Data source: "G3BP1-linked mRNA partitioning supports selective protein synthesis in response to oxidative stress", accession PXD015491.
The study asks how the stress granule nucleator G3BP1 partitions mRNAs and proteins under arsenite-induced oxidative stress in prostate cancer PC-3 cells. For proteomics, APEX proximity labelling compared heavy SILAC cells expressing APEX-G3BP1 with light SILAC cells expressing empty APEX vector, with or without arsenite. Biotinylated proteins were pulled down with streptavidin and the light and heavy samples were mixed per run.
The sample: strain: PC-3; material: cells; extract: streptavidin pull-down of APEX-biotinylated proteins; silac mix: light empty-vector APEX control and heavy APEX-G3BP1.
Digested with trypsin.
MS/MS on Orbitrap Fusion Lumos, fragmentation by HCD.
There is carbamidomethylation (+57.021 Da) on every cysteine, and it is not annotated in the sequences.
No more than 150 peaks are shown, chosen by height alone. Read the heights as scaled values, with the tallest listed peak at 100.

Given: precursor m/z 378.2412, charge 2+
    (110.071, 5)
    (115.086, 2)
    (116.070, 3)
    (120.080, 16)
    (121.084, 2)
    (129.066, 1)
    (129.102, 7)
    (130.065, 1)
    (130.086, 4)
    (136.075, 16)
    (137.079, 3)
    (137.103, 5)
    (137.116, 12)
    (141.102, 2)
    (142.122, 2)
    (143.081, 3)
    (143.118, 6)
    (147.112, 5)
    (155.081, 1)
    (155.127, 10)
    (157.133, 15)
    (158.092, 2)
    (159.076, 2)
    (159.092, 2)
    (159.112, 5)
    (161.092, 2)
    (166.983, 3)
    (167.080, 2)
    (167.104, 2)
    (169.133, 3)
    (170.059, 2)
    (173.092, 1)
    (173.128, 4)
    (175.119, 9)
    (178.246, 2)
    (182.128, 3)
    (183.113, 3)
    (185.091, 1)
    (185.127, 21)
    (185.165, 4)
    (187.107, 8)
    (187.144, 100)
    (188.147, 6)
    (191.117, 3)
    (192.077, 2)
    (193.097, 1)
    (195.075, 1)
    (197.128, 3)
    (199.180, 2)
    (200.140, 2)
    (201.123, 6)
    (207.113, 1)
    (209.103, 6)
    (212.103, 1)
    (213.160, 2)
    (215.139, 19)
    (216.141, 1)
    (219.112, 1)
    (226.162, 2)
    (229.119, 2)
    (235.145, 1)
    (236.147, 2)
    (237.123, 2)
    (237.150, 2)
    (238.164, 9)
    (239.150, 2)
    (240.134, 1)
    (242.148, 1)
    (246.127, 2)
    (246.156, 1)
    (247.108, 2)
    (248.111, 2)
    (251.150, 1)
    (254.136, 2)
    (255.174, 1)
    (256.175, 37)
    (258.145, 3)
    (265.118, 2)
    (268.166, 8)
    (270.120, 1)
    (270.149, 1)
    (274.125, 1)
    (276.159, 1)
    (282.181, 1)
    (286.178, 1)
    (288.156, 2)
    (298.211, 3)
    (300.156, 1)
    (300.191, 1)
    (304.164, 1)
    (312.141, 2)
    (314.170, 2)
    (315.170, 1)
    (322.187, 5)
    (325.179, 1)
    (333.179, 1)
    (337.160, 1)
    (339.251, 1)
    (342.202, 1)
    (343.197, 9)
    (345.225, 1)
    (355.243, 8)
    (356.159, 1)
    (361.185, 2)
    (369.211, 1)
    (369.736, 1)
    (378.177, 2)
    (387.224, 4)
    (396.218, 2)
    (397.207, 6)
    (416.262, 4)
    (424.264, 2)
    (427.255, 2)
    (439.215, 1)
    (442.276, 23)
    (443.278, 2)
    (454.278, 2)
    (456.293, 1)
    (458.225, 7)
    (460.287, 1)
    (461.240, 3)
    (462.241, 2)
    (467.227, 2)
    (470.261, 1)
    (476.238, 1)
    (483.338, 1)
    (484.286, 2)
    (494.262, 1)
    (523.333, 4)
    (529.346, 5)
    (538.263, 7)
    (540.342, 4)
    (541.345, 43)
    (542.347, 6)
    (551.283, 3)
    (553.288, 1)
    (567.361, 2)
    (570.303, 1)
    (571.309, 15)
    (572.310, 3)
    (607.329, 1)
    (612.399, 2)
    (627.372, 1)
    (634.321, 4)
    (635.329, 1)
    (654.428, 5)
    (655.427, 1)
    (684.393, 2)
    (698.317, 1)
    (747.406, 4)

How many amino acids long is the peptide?
The peptide is 7 residues long.

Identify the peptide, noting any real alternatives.
1. TLVSVTK(+8) | high, 99%

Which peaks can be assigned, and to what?
mz,ion
155.127,y1
256.175,y2
355.243,y3
442.276,y4
541.345,y5
654.428,y6
215.139,b2
137.116,y1-H2O
238.164,y2-H2O
239.150,y2-NH3
424.264,y4-H2O
523.333,y5-H2O
197.128,b2-H2O
187.144,a2
159.112,internal VS-CO
173.128,internal VT-CO
183.113,internal VT-H2O
185.165,internal LV-CO
187.107,internal VS
201.123,internal VT
213.160,internal LV
268.166,internal VSV-H2O
282.181,internal LVS-H2O
286.178,internal VSV
288.156,internal SVT
300.191,internal LVS
387.224,internal VSVT
188.147,a2 isotope
216.141,b2 isotope
443.278,y4 isotope
542.347,y5 isotope
655.427,y6 isotope

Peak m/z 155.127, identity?
At m/z 155.127 the ion is y1, which denotes the last residue (K), charge 1+.

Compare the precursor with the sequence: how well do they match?
Against the calculated m/z of 378.2413, the error is -0.2 ppm.

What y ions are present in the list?
y1, y2, y3, y4, y5 and y6.